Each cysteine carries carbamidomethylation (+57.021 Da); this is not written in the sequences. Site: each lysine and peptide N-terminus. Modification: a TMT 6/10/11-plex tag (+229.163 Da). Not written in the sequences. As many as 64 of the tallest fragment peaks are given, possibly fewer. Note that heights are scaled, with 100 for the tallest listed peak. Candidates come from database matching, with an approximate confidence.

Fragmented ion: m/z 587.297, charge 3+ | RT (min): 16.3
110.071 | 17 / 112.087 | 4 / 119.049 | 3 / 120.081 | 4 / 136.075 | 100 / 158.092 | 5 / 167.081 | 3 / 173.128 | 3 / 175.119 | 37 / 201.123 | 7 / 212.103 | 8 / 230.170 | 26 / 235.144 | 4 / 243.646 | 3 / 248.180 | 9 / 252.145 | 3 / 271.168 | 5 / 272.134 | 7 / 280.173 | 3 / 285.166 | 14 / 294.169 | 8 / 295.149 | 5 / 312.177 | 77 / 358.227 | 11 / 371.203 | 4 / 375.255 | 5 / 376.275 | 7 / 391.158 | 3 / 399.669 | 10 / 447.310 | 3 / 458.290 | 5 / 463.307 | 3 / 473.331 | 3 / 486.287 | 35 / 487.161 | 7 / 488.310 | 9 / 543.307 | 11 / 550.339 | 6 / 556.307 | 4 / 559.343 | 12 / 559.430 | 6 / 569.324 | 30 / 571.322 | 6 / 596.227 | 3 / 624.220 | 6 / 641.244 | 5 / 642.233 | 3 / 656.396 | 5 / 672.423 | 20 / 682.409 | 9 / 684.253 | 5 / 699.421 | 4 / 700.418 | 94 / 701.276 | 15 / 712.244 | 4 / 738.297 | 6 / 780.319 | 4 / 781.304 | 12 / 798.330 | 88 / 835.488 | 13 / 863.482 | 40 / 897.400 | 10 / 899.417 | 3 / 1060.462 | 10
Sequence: GAQTLYVPNCDHR
Posterior probability: 0.99
Modified residues: only the fixed ones
Formula: C72[13C]4H119N22[15N]O23S
Explained intensity: 80%
Bond coverage: 8 of 12
Source protein: Insulin-like growth factor-binding protein 6 (IGFBP6, P24592)
Position in protein: 181-193
Species: Homo sapiens
Assigned peaks: 110.071: Imm-H, 112.087: Imm-R-NH3, 136.075: Imm-Y, 158.092: y1-NH3, 175.119: y1, 212.103: internal PN, 230.170: intact tag, 294.169: y2-H2O, 295.149: y2-NH3, 312.177: y2, 358.227: b2, 391.158: y6-NH3++, 399.669: y6++, 458.290: a3, 486.287: b3, 487.161: internal PNCD, 569.324: b4-H2O, 624.220: internal PNCDH, 672.423: a5, 682.409: b5-H2O, 684.253: y5-NH3, 700.418: b5, 701.276: y5, 780.319: y6-H2O, 781.304: y6-NH3, 798.330: y6, 835.488: a6, 863.482: b6, 897.400: y7, 1060.462: y8

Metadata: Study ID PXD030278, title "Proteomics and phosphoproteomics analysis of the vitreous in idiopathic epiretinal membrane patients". Species: Homo sapiens. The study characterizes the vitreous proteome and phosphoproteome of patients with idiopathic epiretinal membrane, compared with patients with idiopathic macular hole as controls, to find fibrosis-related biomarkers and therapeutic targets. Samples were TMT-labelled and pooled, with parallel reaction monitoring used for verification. Recorded for this sample: material: vitreous humor. Enzymatic digestion was performed using trypsin. Which instrument and fragmentation? Orbitrap Exploris 480 and HCD.